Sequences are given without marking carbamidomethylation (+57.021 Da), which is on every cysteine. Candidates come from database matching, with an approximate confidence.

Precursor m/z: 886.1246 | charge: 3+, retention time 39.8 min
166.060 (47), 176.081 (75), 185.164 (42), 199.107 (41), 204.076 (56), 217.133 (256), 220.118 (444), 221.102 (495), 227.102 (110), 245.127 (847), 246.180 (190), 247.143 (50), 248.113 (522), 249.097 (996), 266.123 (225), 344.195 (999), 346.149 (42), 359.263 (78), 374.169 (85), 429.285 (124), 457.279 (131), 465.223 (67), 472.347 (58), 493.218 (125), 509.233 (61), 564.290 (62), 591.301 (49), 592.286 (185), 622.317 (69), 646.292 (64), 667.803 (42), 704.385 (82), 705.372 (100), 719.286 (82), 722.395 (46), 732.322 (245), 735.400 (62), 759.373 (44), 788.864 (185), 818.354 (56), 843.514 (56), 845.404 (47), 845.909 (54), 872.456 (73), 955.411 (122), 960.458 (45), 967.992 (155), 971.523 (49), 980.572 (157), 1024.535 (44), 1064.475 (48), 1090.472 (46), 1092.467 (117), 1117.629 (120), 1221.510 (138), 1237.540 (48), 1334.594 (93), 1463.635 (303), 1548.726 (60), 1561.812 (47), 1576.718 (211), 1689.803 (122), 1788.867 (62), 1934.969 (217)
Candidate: QHPFVIPEFSEEVHHELEIIVK - 90%
Modified residues: none; Monoisotopic mass: 2655.3697 Da; Explained intensity: 49%; Bonds covered: 10 of 21; Source protein: Fumarylacetoacetate (FAA) hydrolase (Fjoh_4986, A5F9Y5); Neutral mass: 2655.352 Da; Order taken from the database: Q1-H2, P3-V5, P7-F9, S10-V13, E16-E18, V21-K22
Assigned peaks:
m/z 246.180: y2
m/z 359.263: y3
m/z 472.347: y4
m/z 843.514: y7
m/z 980.572: y8
m/z 1117.629: y9
m/z 1561.812: y13
m/z 1934.969: y16
m/z 967.992: y16++
m/z 1024.535: y17++
m/z 266.123: b2
m/z 722.395: b6
m/z 248.113: b2-H2O
m/z 249.097: b2-NH3
m/z 346.149: b3-NH3
m/z 493.218: b4-NH3
m/z 591.301: b5-H2O
m/z 592.286: b5-NH3
m/z 704.385: b6-H2O
m/z 705.372: b6-NH3
m/z 344.195: internal-PFV
m/z 374.169: internal-PEF
m/z 457.279: internal-PFVI
m/z 509.233: internal-HELE
m/z 719.286: internal-PEFSEE

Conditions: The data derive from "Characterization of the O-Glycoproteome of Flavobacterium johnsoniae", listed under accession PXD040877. Sample from Flavobacterium johnsoniae UW101. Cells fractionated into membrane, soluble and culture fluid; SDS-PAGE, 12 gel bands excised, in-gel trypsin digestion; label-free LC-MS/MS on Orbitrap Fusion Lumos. Experimental condition: strain: UW101; material: soluble fraction; extract: SDS-PAGE gel bands, trypsin digest. Digest: trypsin. Mass spectrometer used: Orbitrap Fusion Lumos.